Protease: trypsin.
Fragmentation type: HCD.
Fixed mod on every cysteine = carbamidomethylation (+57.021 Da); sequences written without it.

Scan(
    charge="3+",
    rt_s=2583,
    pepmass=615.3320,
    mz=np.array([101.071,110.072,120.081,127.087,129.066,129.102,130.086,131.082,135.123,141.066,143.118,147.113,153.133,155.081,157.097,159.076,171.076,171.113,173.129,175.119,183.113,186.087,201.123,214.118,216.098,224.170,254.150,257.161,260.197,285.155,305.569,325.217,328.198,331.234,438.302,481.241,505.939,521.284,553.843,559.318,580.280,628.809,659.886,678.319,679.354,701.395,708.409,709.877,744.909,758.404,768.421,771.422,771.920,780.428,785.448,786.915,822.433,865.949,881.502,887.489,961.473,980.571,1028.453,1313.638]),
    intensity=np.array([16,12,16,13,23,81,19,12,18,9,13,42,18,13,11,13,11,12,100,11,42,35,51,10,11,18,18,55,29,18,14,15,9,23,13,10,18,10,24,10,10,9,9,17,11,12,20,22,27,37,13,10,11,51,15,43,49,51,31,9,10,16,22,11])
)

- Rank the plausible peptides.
  AGGVASGLNHVLTNDLTAK[Label:13C(6)] (confidence 90%)

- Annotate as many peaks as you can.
  - a4, 257.161
- y15++, 780.428
- b3, 186.087
- y8, 881.502
- y14++, 744.909
- b2, 129.066
- y1-H2O, 135.123
- y1, 153.133
- y2, 224.170
- b4, 285.155
- y9, 980.571
- a2, 101.071
- y3, 325.217
- y4, 438.302
- y7, 768.421
- y13++, 701.395
- imm H, 110.072
- ASG internal, 216.098
- y15-NH3++, 771.920
- y10++, 559.318
- y15-H2O++, 771.422
- GGV internal, 214.118

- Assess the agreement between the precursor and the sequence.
  That is an error of -8.3 ppm, since the calculated m/z is 615.3371.

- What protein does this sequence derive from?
  Scinderin (Scin, Q60604), residues 119 to 137.